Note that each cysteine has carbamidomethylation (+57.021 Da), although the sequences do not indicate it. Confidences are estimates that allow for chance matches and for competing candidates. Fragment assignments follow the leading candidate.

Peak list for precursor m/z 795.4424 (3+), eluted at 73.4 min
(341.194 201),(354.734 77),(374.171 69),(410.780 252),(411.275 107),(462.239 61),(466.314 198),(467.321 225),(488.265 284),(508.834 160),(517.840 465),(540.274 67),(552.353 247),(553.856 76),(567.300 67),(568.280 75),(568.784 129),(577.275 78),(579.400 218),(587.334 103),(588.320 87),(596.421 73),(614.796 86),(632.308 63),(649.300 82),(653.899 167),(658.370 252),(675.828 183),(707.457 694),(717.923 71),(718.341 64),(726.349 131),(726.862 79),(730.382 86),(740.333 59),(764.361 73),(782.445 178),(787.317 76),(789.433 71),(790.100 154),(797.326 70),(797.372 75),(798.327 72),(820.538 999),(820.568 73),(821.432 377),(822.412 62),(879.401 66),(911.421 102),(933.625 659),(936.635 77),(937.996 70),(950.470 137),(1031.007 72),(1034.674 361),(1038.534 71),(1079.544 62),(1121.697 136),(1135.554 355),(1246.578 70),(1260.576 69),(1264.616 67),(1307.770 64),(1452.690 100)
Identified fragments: 820.538 [b7], 707.457 [b6], 933.625 [b8], 517.840 [b9++], 821.432 [y7], 1034.674 [b9], 1135.554 [y10], 488.265 [y4], 410.780 [b7++], 658.370 [y6], 552.353 [b10-H2O++], 467.321 [b8++], 579.400 [b5], 341.194 [y3], 466.314 [b4], 675.828 [y12++], 782.445 [b14++], 653.899 [b12++], 508.834 [b9-H2O++], 950.470 [y8], 1121.697 [b10], 726.349 [y13++], 587.334 [y5], 568.280 [y10++], 717.923 [b13++], 789.433 [precursor-H2O+++], 1246.578 [y11-NH3], 374.171 [internal-TSQG], 632.308 [y11++]
Likeliest peptide: RPLVLQLITSQGQEYAVFGHK
Reliability: 99%
Alternative assignments: none
Modified residues: none
Formula: C109H174N30O30
Precursor error: +1.7 ppm
Neutral mass: 2383.305 Da
Order not shown by the fragments: R1-V4, G19-K21

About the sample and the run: Organism of origin: Adineta vaga. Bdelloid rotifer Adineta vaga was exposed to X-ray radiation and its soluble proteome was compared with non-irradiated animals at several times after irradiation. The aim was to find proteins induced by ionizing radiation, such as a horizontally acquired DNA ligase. Protease used: trypsin. Which instrument? timsTOF Pro.